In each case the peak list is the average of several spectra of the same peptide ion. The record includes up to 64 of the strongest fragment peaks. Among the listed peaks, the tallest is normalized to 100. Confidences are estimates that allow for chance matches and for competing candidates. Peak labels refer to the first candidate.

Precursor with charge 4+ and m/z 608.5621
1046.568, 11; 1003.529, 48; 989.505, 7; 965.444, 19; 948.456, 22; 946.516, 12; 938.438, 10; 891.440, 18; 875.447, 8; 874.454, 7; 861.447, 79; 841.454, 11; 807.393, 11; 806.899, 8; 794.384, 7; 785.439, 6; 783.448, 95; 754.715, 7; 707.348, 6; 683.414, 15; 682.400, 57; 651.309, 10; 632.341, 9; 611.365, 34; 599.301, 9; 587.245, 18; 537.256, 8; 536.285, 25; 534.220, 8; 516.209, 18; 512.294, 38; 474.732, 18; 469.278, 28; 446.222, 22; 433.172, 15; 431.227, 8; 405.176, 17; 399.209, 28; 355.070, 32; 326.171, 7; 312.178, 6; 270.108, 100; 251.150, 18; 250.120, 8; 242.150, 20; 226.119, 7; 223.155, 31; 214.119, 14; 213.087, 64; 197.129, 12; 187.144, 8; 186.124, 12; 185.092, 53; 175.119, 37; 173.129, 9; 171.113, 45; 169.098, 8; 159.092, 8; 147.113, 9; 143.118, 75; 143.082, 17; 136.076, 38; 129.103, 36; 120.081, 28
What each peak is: 175.119 is y(1), 536.285 is y(4), 651.309 is y(5), 861.447 is y(7), 431.227 is y(7)++, 1046.568 is y(9), 806.899 is y(13)++, 171.113 is b(2), 242.150 is b(3), 143.118 is a(2), 214.119 is int. AAA, 326.171 is int. PLD, 136.076 is immonium Y, 159.092 is immonium W, 807.393 is y(13)++ M+1
Candidate: AVAAAAGAHVHDWQGKPLDYTPR (good, 90%)
Elemental formula: C109H163N33O31
Share of listed intensity explained: 27%
Bonds covered: 8 of 22
Source protein: 3'(2'),5'-bisphosphate nucleotidase CysQ (cysQ, P22255)

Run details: Sample species: Escherichia coli. Fragmentation mode: HCD.